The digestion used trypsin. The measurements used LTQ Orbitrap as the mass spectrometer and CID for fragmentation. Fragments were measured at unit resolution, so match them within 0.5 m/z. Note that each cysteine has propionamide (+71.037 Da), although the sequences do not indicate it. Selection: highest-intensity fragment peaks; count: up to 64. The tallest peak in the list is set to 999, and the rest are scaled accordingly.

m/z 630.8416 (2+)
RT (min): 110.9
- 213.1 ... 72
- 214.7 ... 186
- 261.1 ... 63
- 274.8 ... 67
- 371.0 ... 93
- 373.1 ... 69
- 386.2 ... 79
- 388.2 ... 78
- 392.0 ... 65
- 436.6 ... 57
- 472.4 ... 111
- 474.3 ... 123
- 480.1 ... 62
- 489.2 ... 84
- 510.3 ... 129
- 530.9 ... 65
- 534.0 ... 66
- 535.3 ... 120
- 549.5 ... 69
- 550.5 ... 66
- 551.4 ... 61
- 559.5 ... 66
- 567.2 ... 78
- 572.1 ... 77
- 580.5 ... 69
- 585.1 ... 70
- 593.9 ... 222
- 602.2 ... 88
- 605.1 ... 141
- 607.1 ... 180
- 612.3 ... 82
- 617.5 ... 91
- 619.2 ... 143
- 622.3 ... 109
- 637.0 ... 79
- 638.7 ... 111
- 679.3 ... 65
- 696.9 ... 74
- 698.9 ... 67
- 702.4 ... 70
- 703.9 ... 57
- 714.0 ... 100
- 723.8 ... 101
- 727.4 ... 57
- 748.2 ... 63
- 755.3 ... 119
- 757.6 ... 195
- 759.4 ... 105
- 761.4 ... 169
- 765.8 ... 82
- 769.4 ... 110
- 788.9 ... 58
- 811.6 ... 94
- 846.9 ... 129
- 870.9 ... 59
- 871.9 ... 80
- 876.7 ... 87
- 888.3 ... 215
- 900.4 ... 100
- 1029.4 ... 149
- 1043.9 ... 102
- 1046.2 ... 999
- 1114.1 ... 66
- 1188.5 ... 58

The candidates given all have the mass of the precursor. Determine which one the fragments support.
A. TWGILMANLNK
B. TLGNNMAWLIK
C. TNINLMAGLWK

TLGNNMAWLIK, candidate B.

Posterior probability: 99%
Labelled peaks:
- y9, 1046.2
- b8, 888.3
- y6, 761.4
- b4, 386.2
- y3, 373.1